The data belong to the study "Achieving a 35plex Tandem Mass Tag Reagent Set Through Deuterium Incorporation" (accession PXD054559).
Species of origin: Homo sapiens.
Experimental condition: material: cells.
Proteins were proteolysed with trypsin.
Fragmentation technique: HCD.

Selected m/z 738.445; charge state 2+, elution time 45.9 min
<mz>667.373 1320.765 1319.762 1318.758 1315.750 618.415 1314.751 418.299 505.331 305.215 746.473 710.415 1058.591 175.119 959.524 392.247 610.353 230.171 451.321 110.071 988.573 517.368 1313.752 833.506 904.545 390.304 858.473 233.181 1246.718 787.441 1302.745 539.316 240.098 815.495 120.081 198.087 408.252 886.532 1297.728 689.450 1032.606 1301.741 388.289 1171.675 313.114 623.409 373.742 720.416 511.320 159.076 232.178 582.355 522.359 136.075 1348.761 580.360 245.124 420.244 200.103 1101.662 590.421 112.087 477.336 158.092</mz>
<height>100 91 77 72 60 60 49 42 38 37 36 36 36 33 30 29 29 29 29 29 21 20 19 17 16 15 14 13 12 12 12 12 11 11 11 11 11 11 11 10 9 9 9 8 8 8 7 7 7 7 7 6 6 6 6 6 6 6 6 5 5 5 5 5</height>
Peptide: (tmtpro)-LVTAGGGQILSR
ID confidence: very strong, 99%
Mods: a TMTpro tag on the N-terminus
Calculated mass: 1474.8792 Da
Cleavages seen: 8 of 11
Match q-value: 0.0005
From protein: BRCA1-associated RING domain protein 1 (BARD1, Q99728)
Protein positions: 694-705
Organism: Homo sapiens
Residues the ladder does not order: G6-Q8, L10-S11
Annotation:
mz,ion
112.087,imm(R-NH3)
158.092,y1-NH3+
175.119,y1+
245.124,y2-NH3+
305.215,whole tag
390.304,a1+
418.299,b1+
517.368,b2+
590.421,a3+
618.415,b3+
689.450,b4+
746.473,b5+
787.441,y8+
858.473,y9+
959.524,y10+
988.573,b8+
1058.591,y11+
1101.662,b9+